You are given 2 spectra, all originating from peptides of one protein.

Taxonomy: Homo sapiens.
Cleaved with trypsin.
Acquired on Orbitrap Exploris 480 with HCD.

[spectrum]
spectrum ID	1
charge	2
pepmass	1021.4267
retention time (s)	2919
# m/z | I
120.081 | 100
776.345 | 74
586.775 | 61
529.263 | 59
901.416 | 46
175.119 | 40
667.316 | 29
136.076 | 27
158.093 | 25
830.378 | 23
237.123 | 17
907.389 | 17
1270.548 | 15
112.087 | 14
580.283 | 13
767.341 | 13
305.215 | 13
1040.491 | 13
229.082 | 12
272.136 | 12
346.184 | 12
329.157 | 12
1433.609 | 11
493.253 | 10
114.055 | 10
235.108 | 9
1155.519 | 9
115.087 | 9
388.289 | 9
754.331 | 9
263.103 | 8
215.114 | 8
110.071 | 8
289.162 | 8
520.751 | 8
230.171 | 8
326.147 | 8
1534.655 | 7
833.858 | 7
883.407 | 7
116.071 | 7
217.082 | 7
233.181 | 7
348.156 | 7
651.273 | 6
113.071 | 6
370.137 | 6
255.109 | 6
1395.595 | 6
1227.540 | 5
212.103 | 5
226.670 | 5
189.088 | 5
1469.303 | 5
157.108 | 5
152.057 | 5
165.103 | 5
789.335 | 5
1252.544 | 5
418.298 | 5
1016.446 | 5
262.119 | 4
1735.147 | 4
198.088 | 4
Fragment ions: {"y1 +R": 175.119, "y3 +GG": 289.162, "y4 +G": 346.184, "y5 +F": 493.253, "y6 +S": 580.283, "y7 +S": 667.316, "y8 +Y": 830.378, "y9 +A": 901.416, "y10^2 +R": 529.263, "y11^2 +D": 586.775, "y14^2 +TYD": 776.345, "y15^2 +D": 833.858, "y16^2 +F": 907.389, "b1 +[Acetyl]-A": 114.055, "b2 +D": 229.082, "y1-H2O": 157.108, "y1-NH3": 158.093, "y2-NH3": 215.114, "y3-NH3": 272.136, "y4-NH3": 329.157, "y9-H2O": 883.407, "y10-NH3": 1040.491, "y10-NH3^2": 520.751, "y11-NH3": 1155.519, "y12-NH3": 1270.548, "y13-NH3": 1433.609, "y14-NH3": 1534.655, "y14-H2O^2": 767.341, "a3": 348.156, "DT-CO internal": 189.088, "DT internal": 217.082, "AY internal": 235.108, "FGG internal": 262.119, "DF internal": 263.103, "immonium R-NH3": 112.087, "immonium F": 120.081, "immonium Y": 136.076}
Possible sequences:
1. [Acetyl]-ADFDTYDDRAYSSFGGGR, very high

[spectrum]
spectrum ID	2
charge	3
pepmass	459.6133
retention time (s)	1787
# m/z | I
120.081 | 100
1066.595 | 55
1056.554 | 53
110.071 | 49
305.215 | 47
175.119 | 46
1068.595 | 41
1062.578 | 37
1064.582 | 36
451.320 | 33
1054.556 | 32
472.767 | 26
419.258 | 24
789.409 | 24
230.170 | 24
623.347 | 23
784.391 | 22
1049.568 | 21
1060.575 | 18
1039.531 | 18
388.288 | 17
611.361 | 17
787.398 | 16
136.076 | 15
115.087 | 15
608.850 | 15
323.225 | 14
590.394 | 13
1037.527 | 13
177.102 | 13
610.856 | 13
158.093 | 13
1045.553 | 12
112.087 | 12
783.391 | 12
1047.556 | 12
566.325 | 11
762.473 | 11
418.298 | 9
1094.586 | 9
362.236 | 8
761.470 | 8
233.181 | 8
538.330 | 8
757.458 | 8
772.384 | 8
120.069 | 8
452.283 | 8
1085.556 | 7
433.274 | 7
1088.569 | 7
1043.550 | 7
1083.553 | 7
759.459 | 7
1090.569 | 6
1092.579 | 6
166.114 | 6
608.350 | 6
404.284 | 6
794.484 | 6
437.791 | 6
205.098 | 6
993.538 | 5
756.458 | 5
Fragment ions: {"y1 +K[TMTpro]": 451.320, "b1 +[TMTpro]-G": 362.236, "b2 +G": 419.258, "b3 +F": 566.325, "b4 +G": 623.347, "y2-NH3": 590.394, "y4-NH3": 794.484, "a3": 538.330, "immonium R-NH3": 112.087, "immonium F": 120.081, "cleaved tag": 305.215}
Possible sequences:
1. [TMTpro]-GGFGFRK[TMTpro], high

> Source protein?
Eukaryotic translation initiation factor 4H (EIF4H, Q15056).

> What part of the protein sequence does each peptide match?
ADFDTYDDRAYSSFGGGR (2-19), GGFGFRK (124-130).

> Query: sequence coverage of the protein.
10% (25 of 248 residues).